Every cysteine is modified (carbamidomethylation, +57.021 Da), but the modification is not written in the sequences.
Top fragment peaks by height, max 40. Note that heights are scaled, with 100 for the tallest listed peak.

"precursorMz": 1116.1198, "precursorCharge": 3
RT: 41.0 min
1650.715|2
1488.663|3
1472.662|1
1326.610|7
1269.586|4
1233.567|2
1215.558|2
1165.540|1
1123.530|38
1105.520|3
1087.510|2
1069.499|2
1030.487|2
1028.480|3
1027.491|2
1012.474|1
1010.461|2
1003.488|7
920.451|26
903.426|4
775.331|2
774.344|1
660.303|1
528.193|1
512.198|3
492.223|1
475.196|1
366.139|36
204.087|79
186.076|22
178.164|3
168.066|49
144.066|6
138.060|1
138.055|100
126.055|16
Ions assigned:
492.223: y4
660.303: b6
774.344: b7 +N
475.196: y4-17
138.055: oxonium HexNAc fragment
144.066: oxonium HexNAc fragment
168.066: oxonium HexNAc-2H2O
186.076: oxonium HexNAc-H2O
204.087: oxonium HexNAc
366.139: oxonium HexHexNAc
512.198: oxonium HexHexNAcFuc
528.193: oxonium Hex2HexNAc
920.451: Y0
1123.530: Y1
1269.586: Y1+Fuc
1326.610: Y2
1472.662: Y2+Fuc
1488.663: Y3
1650.715: Y4
Peptide matches:
1. LSVECANK with an N-glycan of about 2426 Da, composition not settled (0.90)

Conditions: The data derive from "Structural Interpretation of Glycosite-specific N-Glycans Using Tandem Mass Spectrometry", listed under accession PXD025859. Experimental condition: organism: Mus musculus; material: brain; treatment: untreated; extract: C18 desalting, MAX then HILIC glycopeptide enrichment. Enzyme used for proteolysis: trypsin. Acquired on Orbitrap Fusion Lumos with HCD.